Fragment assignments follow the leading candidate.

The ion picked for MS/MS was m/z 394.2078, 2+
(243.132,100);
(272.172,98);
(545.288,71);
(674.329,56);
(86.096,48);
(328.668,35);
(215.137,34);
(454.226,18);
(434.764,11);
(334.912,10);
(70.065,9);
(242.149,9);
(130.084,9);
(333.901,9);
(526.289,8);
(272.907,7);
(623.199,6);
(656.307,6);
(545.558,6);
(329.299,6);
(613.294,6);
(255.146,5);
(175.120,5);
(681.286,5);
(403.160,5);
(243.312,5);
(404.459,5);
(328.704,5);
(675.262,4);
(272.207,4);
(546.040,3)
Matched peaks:
* 243.132 = b(2)
* 272.172 = y(2)
* 545.288 = y(5)
* 674.329 = y(6)
* 86.096 = immonium L/I
* 215.137 = a(2)
* 70.065 = immonium P
* 613.294 = b(6)
* 255.146 = y(2)-NH3
* 175.120 = y(1)
Leading candidate: IQ[+0.9840]AAMPR
Est. probability: 90%
PTMs: deamidation on Q2; Formula: C33H58N10O10S; Calculated monoisotopic mass: 786.4058 Da; Bond coverage: 4 of 6; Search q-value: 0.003

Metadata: The enzyme used for digestion was trypsin. Fragmentation technique: CID.